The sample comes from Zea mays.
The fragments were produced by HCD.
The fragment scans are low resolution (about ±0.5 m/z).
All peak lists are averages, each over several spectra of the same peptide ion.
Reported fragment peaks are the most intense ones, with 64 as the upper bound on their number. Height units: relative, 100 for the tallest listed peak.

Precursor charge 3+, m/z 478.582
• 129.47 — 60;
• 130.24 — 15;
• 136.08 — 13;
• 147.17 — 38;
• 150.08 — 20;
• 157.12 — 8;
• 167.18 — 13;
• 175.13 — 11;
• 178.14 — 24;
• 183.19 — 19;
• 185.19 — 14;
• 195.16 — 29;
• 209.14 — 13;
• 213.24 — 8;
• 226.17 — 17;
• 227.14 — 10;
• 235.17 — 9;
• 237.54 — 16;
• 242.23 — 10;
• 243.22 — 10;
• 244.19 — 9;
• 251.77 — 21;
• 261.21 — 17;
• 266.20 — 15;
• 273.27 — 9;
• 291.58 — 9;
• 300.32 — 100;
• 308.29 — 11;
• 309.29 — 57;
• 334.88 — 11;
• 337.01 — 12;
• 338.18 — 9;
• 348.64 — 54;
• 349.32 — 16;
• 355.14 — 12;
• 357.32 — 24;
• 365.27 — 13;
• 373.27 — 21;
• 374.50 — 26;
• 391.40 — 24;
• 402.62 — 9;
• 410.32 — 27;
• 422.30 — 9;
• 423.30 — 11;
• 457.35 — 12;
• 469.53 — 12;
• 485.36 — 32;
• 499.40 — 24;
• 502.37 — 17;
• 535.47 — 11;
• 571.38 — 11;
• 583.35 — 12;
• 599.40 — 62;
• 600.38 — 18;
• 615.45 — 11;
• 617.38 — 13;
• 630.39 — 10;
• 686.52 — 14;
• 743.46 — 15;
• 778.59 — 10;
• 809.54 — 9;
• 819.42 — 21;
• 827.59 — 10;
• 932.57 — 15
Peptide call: GHAVHDMAIQLNK
Probability: 99%
Mods: none | Elemental formula: C61H100N20O18S | Bonds covered: 9 of 12 | Order not fixed by the main ion series: G1-H2, H5-D6, Q10-L11
Peak assignments: 147.17 y1, 167.18 a2, 183.19 b4++, 195.16 b2, 251.77 b5++ or y4++, 261.21 y2, 266.20 b3, 300.32 b6-H2O++, 308.29 y5++, 309.29 b6++, 357.32 y3-NH3 or y9+++, 365.27 b4, 410.32 b8++, 485.36 y4-NH3, 502.37 y4, 535.47 y9++, 615.45 y5, 617.38 b6, 686.52 y6, 819.42 b8, 932.57 y8 or b9